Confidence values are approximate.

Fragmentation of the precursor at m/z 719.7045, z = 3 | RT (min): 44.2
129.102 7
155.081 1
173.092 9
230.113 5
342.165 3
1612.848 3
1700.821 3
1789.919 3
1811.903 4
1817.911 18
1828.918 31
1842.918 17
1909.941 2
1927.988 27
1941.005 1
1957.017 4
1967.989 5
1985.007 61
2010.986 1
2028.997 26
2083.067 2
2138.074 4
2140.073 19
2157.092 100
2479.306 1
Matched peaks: {"155.081": "y2-H2O", "173.092": "y2", "230.113": "y3", "1612.848": "b12", "1811.903": "b14-NH3", "1828.918": "b14", "1842.918": "y16", "1927.988": "b15", "1957.017": "a16", "1967.989": "b16-NH3", "1985.007": "b16", "2010.986": "y17-H2O", "2028.997": "y17", "2157.092": "parent"}
Proposed sequence: KWTEYRVWVRAHTDVGPG
Certainty: 0.90
Theoretical neutral mass: 2156.0916 Da
Mass error: +0.1 ppm
Matched intensity: 83%
Protein: Receptor-type tyrosine-protein phosphatase F (PTPRF, A7MBJ4)
Location: 676-693
Precursor neutral mass: 2156.092 Da
Order taken from the database: T3-H12, T13-D14, P17-G18

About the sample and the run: Taxon: Bos taurus. Cell lysis, BoLA-I depletion then BoLA-DR immunoaffinity capture (ILA-21), acid elution, RP-HPLC fractionation with odd/even pooling; nanoLC-MS/MS on PepMap C18, HCD top20 on Orbitrap Fusion Lumos or Q Exactive HF-X. Proteolytic digestion was not part of the sample preparation.